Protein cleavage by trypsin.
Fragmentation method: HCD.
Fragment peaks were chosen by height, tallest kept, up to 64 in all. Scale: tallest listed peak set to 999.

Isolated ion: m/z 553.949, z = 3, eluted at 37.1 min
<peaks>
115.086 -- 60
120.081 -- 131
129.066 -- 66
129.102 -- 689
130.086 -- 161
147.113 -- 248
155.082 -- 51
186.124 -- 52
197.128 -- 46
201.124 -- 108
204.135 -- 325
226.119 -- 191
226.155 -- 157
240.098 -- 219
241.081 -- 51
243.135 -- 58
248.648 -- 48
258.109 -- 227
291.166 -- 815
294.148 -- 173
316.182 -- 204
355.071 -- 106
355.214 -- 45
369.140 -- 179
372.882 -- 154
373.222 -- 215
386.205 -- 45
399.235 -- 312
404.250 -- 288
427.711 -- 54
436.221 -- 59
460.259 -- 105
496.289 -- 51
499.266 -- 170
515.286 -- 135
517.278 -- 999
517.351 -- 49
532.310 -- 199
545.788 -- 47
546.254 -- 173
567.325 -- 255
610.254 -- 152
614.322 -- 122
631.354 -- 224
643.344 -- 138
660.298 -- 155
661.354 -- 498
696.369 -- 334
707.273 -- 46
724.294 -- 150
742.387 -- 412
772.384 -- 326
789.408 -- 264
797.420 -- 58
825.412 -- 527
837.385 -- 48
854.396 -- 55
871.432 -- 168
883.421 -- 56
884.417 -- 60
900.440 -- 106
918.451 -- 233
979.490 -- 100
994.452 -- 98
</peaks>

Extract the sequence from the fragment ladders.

In neutral form, the 3+ precursor at m/z 553.949 has a mass of 1658.825 Da.

The y series goes from the C-terminus, and its starting value is water plus a proton (19.018):
y1 147.113: +128.095 = K
y2 204.135: +57.022 = G
y3 291.166: +87.031 = S
y4 404.250: +113.084 = L/I
y5 532.310: +128.060 = Q
y6 661.354: +129.044 = E
y7 789.408: +128.054 = Q
y8 918.451: +129.043 = E
Mass difference, last y ion to MH+: 741.38 = a gap that this step does not resolve

For the b series, read from the N-terminus and start from a proton (1.007):
b2 226.155: +225.148 = a gap (could be K + P, in either order)
b3 373.222: +147.067 = F
b4 460.259: +87.037 = S
b5 517.278: +57.019 = G
b7 742.387: +225.109 = a gap (could be P + Q, in either order)
b8 871.432: +129.045 = E

What the steps support is [gap 225.148]FSG[gap 225.109]EQEQLSGK; they leave the rest open. L stands for leucine or isoleucine, which have the same mass.

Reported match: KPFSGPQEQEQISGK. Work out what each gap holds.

The gap of 225.148 is KP, calculated 225.148.
The gap of 225.109 is PQ, calculated 225.111.
The whole peptide comes to 1658.826 Da, against 1658.825 measured.

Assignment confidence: 0.99
Fragment assignments:
120.081	immonium F
129.102	y1-H2O
130.086	y1-NH3
147.113	y1
155.082	internal-GP
186.124	y2-H2O
201.124	internal-IS
204.135	y2
226.119	internal-PQ
226.155	b2
240.098	internal-QE-H2O
258.109	internal-QE
291.166	y3
355.214	b3-H2O
373.222	b3
386.205	y7-H2O++
404.250	y4
427.711	b8-NH3++
436.221	b8++
460.259	b4
499.266	b5-H2O
515.286	y5-NH3
517.278	b5
532.310	y5
643.344	y6-H2O
661.354	y6
742.387	b7
772.384	y7-NH3
789.408	y7
854.396	b8-NH3
871.432	b8
900.440	y8-H2O
918.451	y8